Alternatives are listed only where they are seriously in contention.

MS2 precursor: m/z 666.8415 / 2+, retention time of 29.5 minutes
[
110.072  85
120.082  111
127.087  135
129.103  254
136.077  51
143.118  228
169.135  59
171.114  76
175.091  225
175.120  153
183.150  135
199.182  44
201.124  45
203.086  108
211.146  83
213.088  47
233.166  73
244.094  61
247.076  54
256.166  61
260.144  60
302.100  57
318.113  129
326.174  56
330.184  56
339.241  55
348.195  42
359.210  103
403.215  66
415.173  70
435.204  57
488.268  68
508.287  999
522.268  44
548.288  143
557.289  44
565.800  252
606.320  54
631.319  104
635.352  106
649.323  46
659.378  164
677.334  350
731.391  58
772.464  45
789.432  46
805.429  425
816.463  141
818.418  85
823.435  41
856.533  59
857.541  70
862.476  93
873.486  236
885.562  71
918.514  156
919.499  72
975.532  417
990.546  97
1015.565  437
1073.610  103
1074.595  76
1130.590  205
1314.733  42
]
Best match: AMDPLKELMER (0.99)
Molecular formula: C56H97N15O18S2 | Calculated monoisotopic mass: 1331.6577 Da | Bonds covered: 9 of 10 | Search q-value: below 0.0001 | Protein match: Peptidase M29 aminopeptidase II (DEACI_1959, A0A8S0W925) | Position in protein: 172-182 | Taxon: Acididesulfobacillus acetoxydans | Precursor neutral mass: 1331.668 Da | Residues whose order the peaks leave open: M9-E10
Assignments:
| m/z | ion |
|---|---|
| 175.091 | a2 |
| 175.120 | y1 |
| 183.150 | internal PL-CO |
| 203.086 | b2 |
| 211.146 | internal PL |
| 213.088 | internal DP |
| 247.076 | internal MD |
| 318.113 | b3 |
| 326.174 | internal DPL |
| 339.241 | internal PLK |
| 403.215 | y6²⁺ |
| 435.204 | y3 |
| 508.287 | y8²⁺ |
| 548.288 | y4 |
| 557.289 | y9-NH3²⁺ |
| 565.800 | y9²⁺ |
| 631.319 | y10²⁺ |
| 677.334 | y5 |
| 805.429 | y6 |
| 918.514 | y7 |
| 1015.565 | y8 |
| 1130.590 | y9 |
Another precursor seems to contribute: LFSIGPITSATAR (2+), giving b3 348.195, y6 606.320, y8 816.463, y9 873.486

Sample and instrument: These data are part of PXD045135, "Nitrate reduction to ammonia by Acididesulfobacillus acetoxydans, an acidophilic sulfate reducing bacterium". Organism(s): Acididesulfobacillus acetoxydans. Peptides were produced with trypsin as the protease. The measurements used Orbitrap Exploris 480 as the mass spectrometer and HCD for fragmentation.